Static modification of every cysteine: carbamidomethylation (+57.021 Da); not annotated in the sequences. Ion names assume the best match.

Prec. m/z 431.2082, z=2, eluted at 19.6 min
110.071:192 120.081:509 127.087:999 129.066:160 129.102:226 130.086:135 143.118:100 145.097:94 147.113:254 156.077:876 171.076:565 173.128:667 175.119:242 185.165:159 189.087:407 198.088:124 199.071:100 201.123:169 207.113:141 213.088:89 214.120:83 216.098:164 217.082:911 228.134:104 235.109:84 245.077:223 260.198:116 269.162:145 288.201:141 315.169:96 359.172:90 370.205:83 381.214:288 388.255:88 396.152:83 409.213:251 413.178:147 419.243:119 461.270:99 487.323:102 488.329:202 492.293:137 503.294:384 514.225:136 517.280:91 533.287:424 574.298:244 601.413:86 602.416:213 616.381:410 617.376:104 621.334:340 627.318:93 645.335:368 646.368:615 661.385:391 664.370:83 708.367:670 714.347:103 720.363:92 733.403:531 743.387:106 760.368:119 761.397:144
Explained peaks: 156.077 y1 +H, 269.162 y2 +L, 370.205 y3 +T, 517.280 y4 +F, 574.298 y5 +G, 645.335 y6 +A, 760.368 y7 +D, 217.082 b2 +TD, 627.318 y6-H2O, 199.071 b2-H2O, 189.087 a2, 110.071 imm. H, 120.081 imm. F
Plausible peptides:
- TDAGFTLH 99%
Modified residues: none
Monoisotopic mass: 860.4028 Da
Precursor mass error: -1.1 ppm
Bond coverage: 7 of 7
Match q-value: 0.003
Specificity: one end was not made by the enzyme
Residues the ladder does not order: none

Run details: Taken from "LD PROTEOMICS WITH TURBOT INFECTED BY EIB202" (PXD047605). Organism(s): Scophthalmus maximus. Recorded for this sample: material: liver lipid droplets; time: 48 hours post-injection; treatment: PBS injection (control). Digestion protease: trypsin. Instrument used: Q Exactive HF. Fragmentation used: HCD.